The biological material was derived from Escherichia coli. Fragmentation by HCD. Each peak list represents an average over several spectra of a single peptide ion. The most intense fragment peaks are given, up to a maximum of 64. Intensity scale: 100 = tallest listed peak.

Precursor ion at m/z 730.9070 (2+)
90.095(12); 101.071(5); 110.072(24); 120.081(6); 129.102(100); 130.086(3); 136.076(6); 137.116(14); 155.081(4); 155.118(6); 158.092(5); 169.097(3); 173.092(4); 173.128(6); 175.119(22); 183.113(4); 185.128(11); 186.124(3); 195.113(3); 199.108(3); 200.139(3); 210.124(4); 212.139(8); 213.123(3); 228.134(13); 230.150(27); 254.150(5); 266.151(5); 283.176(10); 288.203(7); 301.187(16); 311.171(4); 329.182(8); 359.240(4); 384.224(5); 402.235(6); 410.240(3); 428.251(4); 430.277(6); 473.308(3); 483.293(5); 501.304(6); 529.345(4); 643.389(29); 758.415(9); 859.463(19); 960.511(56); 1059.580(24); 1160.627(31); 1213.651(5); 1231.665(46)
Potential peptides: {"TKATVTTDNVAALR": "99%"}
Formula: C61H109N19O22; Calculated mass: 1459.7995 Da; Taxon: Escherichia coli
Labelled peaks:
90.095(12) (none); 101.071(5) (none); 110.072(24) (none); 120.081(6) (none); 129.102(100) (none); 130.086(3) (none); 136.076(6) (none); 137.116(14) (none); 155.081(4) (int. AT-H2O); 155.118(6) (none); 158.092(5) (y1-NH3); 169.097(3) (none); 173.092(4) (int. AT); 173.128(6) (none); 175.119(22) (y1); 183.113(4) (none); 185.128(11) (int. AL); 186.124(3) (none); 195.113(3) (none); 199.108(3) (none); 200.139(3) (int. KA); 210.124(4) (none); 212.139(8) (b2-H2O); 213.123(3) (b2-NH3); 228.134(13) (none); 230.150(27) (b2); 254.150(5) (none); 266.151(5) (none); 283.176(10) (b3-H2O); 288.203(7) (y2); 301.187(16) (b3); 311.171(4) (none); 329.182(8) (none); 359.240(4) (y3); 384.224(5) (b4-H2O); 402.235(6) (b4); 410.240(3) (none); 428.251(4) (none); 430.277(6) (y4); 473.308(3) (a5); 483.293(5) (b5-H2O); 501.304(6) (b5); 529.345(4) (y5); 643.389(29) (y6); 758.415(9) (y7); 859.463(19) (y8); 960.511(56) (y9); 1059.580(24) (y10); 1160.627(31) (y11); 1213.651(5) (y12-H2O); 1231.665(46) (y12)